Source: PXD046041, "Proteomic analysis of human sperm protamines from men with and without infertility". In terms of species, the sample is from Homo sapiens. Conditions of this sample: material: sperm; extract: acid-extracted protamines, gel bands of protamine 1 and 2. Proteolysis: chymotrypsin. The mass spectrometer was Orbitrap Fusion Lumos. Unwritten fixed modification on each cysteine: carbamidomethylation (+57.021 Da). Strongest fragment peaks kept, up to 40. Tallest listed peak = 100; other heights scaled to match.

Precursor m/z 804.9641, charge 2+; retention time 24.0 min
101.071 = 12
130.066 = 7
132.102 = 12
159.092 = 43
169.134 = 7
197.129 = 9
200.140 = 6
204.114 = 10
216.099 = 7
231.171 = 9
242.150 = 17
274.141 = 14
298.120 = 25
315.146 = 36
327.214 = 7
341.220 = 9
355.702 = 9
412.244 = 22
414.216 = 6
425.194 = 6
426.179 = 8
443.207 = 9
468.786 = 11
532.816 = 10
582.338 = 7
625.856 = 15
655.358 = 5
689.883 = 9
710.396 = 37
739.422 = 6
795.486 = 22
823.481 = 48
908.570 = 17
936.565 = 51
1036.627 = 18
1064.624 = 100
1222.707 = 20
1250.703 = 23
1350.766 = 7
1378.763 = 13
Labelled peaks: 101.071 immonium Q | 132.102 y1 | 159.092 immonium W | 231.171 y2 | 242.150 int(QI) | 315.146 int(QW) | 327.214 b3 | 341.220 y3-H2O | 355.702 b7++ | 412.244 b8++ | 414.216 int(WQV) | 443.207 int(QWQ) | 468.786 b9++ | 532.816 b10++ | 582.338 b6 | 625.856 b11++ | 689.883 b12++ | 710.396 b7 | 739.422 b13++ | 795.486 a8 | 823.481 b8 | 908.570 a9 | 936.565 b9 | 1036.627 a10 | 1064.624 b10 | 1222.707 a11 | 1250.703 b11 | 1350.766 a12 | 1378.763 b12
Top candidate: AVRSPAQILQWQVL (confidence 0.99)
Calculated monoisotopic mass: 1607.9148 Da; Intensity explained: 85%; Bond coverage: 9 of 13